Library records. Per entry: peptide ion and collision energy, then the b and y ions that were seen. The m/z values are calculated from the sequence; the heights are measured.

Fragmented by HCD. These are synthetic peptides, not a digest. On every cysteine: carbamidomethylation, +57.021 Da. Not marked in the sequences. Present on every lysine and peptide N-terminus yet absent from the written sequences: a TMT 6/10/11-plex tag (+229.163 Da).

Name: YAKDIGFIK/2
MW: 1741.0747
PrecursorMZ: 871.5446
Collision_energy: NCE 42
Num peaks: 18
376.276 93 y1
393.234 50 b1
464.271 31 b2
468.781 19 b4++
489.360 31 y2
553.834 12 b6++
627.368 5 b7++
636.428 17 y3
693.450 34 y4
806.534 33 y5
821.529 21 b3
921.561 14 y6
936.555 100 b4
1049.640 10 b5
1106.661 19 b6
1253.729 17 b7
1349.856 3 y8
1366.813 5 b8

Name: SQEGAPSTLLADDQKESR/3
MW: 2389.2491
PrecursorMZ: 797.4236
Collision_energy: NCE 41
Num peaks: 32
175.119 21 y1
262.151 36 y2
317.202 25 b1
391.194 5 y3
438.759 30 y5++
445.261 22 b2
496.272 29 y6++
553.786 2 y7++
574.303 26 b3
589.304 4 y8++
631.325 47 b4
645.846 6 y9++
702.362 100 b5
748.451 3 y4
844.954 10 y13++
876.510 17 y5
880.473 2 y14++
886.447 9 b7
908.984 2 y15++
973.505 1 y16++
987.494 13 b8
991.537 13 y6
1100.578 8 b9
1106.564 8 y7
1108.576 3 b17++
1177.601 11 y8
1213.663 2 b10
1290.685 9 y9
1399.727 3 b12
1403.769 2 y10
1514.754 2 b13
1688.902 2 y13

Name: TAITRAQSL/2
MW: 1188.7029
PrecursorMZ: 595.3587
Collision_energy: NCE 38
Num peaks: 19
132.102 23 y1
219.134 47 y2
331.218 51 b1
347.193 5 y3
386.748 57 b5++
402.255 50 b2
418.230 2 y4
422.266 12 b6++
486.295 43 b7++
515.339 100 b3
529.811 37 b8++
574.331 12 y5
616.387 39 b4
675.378 19 y6
772.488 3 b5
788.462 18 y7
843.525 6 b6
859.500 46 y8
971.584 2 b7

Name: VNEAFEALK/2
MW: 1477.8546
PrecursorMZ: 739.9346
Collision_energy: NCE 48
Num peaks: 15
329.239 78 b1
376.276 76 y1
443.282 61 b2
489.360 28 y2
560.397 27 y3
572.324 100 b3
643.361 62 b4
689.440 13 y4
790.430 32 b5
836.508 8 y5
907.545 6 y6
919.472 36 b6
990.509 12 b7
1103.593 2 b8
1150.631 2 y8

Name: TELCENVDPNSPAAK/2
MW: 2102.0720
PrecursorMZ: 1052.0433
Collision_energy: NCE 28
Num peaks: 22
331.218 6 b1
376.276 22 y1
447.313 11 y2
460.260 12 b2
518.350 1 y3
573.345 12 b3
615.403 28 y4
702.435 9 y5
733.375 7 b4
816.478 3 y6
862.418 12 b5
913.530 100 y7
976.461 8 b6
1028.557 14 y8
1075.529 13 b7
1127.626 2 y9
1190.556 55 b8
1241.669 3 y10
1370.711 2 y11
1401.652 2 b10
1488.684 2 b11
1530.742 1 y12

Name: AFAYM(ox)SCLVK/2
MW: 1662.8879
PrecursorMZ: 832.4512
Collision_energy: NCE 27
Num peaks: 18
301.207 56 b1
376.276 100 y1
448.276 48 b2
475.344 29 y2
519.313 52 b3
588.428 15 y3
682.376 32 b4
748.459 18 y4
829.412 12 b5
835.491 32 y5
916.444 5 b6
982.526 8 y6
1076.474 4 b7
1145.590 8 y7
1189.558 7 b8
1216.627 7 y8
1288.627 11 b9
1363.695 7 y9